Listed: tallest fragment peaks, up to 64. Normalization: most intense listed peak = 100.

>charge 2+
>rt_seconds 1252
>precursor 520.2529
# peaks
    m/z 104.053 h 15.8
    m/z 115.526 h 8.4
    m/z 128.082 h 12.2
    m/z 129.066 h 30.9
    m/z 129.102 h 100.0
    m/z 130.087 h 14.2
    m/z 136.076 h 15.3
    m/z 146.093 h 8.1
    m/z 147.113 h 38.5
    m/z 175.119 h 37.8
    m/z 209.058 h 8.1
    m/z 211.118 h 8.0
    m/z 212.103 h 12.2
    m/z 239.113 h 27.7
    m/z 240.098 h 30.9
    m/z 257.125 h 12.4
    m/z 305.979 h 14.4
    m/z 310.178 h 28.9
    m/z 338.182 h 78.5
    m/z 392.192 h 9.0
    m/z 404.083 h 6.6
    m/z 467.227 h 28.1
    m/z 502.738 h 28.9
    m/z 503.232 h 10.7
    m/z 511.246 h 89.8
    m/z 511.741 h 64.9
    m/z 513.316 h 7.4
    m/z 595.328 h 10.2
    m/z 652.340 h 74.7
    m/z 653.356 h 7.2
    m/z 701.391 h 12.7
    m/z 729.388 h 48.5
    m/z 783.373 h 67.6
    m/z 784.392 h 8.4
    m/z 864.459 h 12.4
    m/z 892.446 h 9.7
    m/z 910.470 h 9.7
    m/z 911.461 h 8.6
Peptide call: QQMGKEYR
Confidence in the match: secure, 99%
Modifications: none
Chemical formula: C43H70N14O14S
Calculated mass: 1038.4917 Da
Precursor mass error: -0.4 ppm
Share of listed intensity explained: 55%
Cleavages seen: 6 of 7
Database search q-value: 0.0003
From protein: 14-3-3 protein beta/alpha (YWHAB, P31946)
Residues: 78-85
Protein's organism: Homo sapiens
Peak annotations:
mz,ion
511.246,precursor-H2O^2+
338.182,y2
652.340,y5
783.373,y6
511.741,precursor-NH3^2+
175.119,y1
240.098,b2-NH3
467.227,y3
239.113,b2-H2O
104.053,imm. M
136.076,imm. Y
257.125,b2
595.328,y4
392.192,y6^2+

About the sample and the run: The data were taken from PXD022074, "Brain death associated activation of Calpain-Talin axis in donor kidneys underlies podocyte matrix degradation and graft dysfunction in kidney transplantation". organism=Homo sapiens. The sample: run type: fraction series; material: kidney cortex biopsy, pooled; fraction: gel slice 18. Proteins were cut into peptides with trypsin. Data were collected on Q Exactive HF.